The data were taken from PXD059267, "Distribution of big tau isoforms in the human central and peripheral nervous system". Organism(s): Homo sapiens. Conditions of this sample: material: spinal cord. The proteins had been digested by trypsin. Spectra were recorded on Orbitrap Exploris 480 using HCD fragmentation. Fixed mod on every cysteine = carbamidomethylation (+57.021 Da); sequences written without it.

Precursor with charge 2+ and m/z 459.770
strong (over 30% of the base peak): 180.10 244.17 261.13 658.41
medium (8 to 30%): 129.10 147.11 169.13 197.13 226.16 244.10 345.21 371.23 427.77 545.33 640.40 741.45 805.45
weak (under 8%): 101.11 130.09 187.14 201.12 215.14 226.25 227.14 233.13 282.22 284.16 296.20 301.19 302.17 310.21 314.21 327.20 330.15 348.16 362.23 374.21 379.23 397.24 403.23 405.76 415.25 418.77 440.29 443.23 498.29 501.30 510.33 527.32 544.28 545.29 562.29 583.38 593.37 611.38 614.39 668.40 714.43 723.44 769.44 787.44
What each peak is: 147.11 y1 +K; 244.17 y2 +P; 345.21 y3 +T; 545.33 y5 +SL; 658.41 y6 +I; 805.45 y7 +M[Oxidation]; 403.23 y7^2; 261.13 b2 +LM[Oxidation]; 374.21 b3 +I; 129.10 y1-18; 130.09 y1-17; 226.16 y2-18; 227.14 y2-17; 327.20 y3-18; 440.29 y4-18; 527.32 y5-18; 640.40 y6-18; 741.45 y7-64; 787.44 y7-18; 371.23 y7-64^2; 197.13 b2-64; 310.21 b3-64; 397.24 b4-64; 443.23 b4-18; 510.33 b5-64; 611.38 b6-64; 233.13 a2; 427.77 p-64^2; 187.14 internal LT-28; 201.12 internal IS; 215.14 internal LT; 284.16 internal SLT-18; 296.20 internal ISL-18; 302.17 internal SLT; 314.21 internal ISL; 330.15 internal M[Oxidation]IS-18; 348.16 internal M[Oxidation]IS; 415.25 internal ISLT; 101.11 immonium K
Candidate: LM[Oxidation]ISLTPK
Chance of being right: 0.99
Mods: oxidation on M2
Explained intensity: 71%
Bond coverage: 6 of 7
Observed mass: 917.525 Da
Residues the ladder does not order: S4-L5